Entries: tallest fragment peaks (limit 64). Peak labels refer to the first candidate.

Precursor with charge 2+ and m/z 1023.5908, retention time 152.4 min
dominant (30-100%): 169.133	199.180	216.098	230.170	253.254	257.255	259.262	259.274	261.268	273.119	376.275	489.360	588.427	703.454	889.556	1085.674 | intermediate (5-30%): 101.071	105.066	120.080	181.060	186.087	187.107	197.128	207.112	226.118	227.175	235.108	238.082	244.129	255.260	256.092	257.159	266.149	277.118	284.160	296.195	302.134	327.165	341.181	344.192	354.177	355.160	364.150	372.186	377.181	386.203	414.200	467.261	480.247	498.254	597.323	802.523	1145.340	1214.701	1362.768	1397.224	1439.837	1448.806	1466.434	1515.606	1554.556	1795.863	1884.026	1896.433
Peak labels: 101.071 (Q immonium); 120.080 (F immonium); 199.180 (a2); 226.118 (int GVS-H2O); 227.175 (b2); 230.170 (intact tag); 244.129 (int GVS); 266.149 (int PVS-H2O); 273.119 (int SQG); 284.160 (int PVS); 296.195 (b3-H2O); 302.134 (int SVD); 364.150 (int SFE); 372.186 (int SQGV); 376.275 (y1); 386.203 (int ISQG); 489.360 (y2); 498.254 (int PVSVD); 588.427 (y3); 597.323 (int PVSVDV); 703.454 (y4); 802.523 (y5); 889.556 (y6); 1085.674 (y8); 1448.806 (y11)
Interpretation: IISQGVSFEPVSVDVLK(+229.16), confident, 99%
PTMs: a TMT 6/10/11-plex tag on K17; Elemental formula: C91[13C]4H157N20[15N]O28; Bond coverage: 9 of 16; Protein's organism: Mytilus galloprovincialis; Measured neutral mass: 2045.167 Da; Stretches of unproven order: S3-V6, S7-E9, P10-V11

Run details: Source organism: Mytilus galloprovincialis. Proteins were subjected to digestion with trypsin. The experiment used LTQ Orbitrap Elite as its mass spectrometer.